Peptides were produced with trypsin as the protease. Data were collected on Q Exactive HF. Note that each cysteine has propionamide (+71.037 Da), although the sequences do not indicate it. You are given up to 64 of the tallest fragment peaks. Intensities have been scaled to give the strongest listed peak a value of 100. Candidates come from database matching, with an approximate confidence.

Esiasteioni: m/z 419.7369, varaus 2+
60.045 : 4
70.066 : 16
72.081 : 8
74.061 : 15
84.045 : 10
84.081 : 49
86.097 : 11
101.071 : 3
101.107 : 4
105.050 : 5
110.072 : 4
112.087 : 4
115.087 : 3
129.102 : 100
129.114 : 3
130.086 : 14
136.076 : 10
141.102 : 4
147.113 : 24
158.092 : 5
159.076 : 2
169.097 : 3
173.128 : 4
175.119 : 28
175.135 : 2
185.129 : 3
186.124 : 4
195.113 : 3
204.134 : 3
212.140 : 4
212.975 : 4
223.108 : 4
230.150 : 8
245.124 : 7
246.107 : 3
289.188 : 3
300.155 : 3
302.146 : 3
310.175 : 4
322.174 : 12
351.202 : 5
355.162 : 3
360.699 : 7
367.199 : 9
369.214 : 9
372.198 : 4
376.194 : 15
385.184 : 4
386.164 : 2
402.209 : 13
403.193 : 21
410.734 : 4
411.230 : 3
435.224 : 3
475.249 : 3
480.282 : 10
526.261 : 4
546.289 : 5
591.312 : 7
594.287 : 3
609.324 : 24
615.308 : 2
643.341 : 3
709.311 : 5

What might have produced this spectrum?
1) TKELGYK - 99%

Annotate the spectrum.
74.061 is a1 | 84.045 is E-H2O immonium | 84.081 is K-NH3 immonium | 86.097 is L/I immonium | 101.107 is K immonium | 129.102 is y1-H2O | 130.086 is y1-NH3 | 136.076 is Y immonium | 147.113 is y1 | 212.140 is b2-H2O | 230.150 is b2 | 300.155 is int(ELG) | 310.175 is y2 | 360.699 is y6-NH3++ | 367.199 is y3 | 369.214 is y6++ | 410.734 is parent-H2O++ | 480.282 is y4 | 591.312 is y5-H2O | 609.324 is y5